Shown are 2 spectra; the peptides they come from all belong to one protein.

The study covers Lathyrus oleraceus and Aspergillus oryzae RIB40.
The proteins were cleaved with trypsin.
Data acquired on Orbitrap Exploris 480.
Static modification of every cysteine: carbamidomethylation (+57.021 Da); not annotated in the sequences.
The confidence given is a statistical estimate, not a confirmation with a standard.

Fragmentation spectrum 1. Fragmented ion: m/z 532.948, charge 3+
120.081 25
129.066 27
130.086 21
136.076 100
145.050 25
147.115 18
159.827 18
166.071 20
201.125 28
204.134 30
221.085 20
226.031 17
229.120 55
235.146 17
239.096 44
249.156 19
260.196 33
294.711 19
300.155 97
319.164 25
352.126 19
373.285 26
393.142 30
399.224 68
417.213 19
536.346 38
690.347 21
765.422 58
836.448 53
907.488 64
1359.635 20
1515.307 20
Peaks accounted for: 147.12 y1+ +K | 260.20 y2+ +L | 373.29 y3+ +L | 536.35 y4+ +Y | 765.42 y6+ +ND | 836.45 y7+ +A | 907.49 y8+ +A | 229.12 b2+ +VE | 300.16 b3+ +A | 399.22 b4+ +V | 690.35 b6+ +YQ | 130.09 y1-NH3+ | 201.13 a2+ | 393.14 NDY internal | 136.08 imm. Y
Peptide call: VEAVYQAANDYLLK (very high)

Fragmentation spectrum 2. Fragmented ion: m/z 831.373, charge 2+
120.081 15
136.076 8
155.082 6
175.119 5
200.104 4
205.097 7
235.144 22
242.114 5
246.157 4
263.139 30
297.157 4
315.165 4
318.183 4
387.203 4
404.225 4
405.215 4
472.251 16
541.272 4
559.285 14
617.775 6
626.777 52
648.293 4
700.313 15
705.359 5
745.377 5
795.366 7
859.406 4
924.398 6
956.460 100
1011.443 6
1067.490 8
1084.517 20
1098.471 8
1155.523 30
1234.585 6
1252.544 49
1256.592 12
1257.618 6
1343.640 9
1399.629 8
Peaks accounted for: 175.12 y1+ +R | 246.16 y2+ +A | 404.23 y4+ +AS | 648.29 y6+ +ED | 795.37 y7+ +F | 924.40 y8+ +E | 1011.44 y9+ +S | 1098.47 y10+ +S | 1252.54 y12+ +PG | 626.78 y12++ | 1399.63 y13+ +F | 700.31 y13++ | 263.14 b2+ +VY | 387.20 y4-NH3+ | 617.78 y12-H2O++ | 235.14 a2+ | 155.08 PG internal | 242.11 PGS internal | 120.08 imm. F | 136.08 imm. Y
Peptide call: VYFPGSSEFEDASAR (very high)
Probable second peptide in the scan: FGLSTAQPNWSPEAR, 2+, precursor 830.91. Ions: 205.10 b2+ | 318.18 b3+ | 405.22 b4+ | 472.25 y4+ | 559.29 y5+ | 705.36 b7+ | 859.41 y7+ | 956.46 y8+ | 1084.52 y9+ | 1343.64 y12+

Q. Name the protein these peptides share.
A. DNA, SC023 (AO090023000680, Q2UGW9, Aspergillus oryzae).

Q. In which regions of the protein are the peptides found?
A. VYFPGSSEFEDASAR (48-62), VEAVYQAANDYLLK (253-266).

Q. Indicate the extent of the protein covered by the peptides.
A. Coverage 6% (29/501 residues).